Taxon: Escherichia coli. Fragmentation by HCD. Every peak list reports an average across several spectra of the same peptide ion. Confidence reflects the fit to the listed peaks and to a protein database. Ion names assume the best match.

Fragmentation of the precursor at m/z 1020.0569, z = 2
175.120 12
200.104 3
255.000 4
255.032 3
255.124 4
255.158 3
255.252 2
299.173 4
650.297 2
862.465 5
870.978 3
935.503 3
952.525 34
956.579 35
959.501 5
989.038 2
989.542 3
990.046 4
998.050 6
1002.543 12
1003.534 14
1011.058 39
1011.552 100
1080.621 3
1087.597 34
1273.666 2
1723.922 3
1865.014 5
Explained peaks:
- 175.12: y_1
- 650.30: y_6
- 959.50: y_9
- 1087.60: y_10
- 1273.67: y_12
- 870.98: y_16^2+
- 200.10: b_2
- 299.17: b_3
- 952.53: b_9
- 1080.62: b_10
- 1865.01: b_18
- 1723.92: y_16-NH3
- 935.50: b_9-NH3
- 1011.06: prec-H2O^2+
- 1011.55: prec-NH3^2+
Candidates, best first:
* QAVPTLRADKPLVGTGMER [90%]
Modified residues: none; Chemical formula: C87H151N27O27S; Calculated mass: 2038.0993 Da; Bonds covered: 7 of 18; Source protein: DNA-directed RNA polymerase subunit beta (rpoB, P0A8V2); Position in protein: 688-706; Taxon: Escherichia coli; Order not shown by the fragments: Q1-A2, P4-R7, A8-D9, P11-V13, G14-E18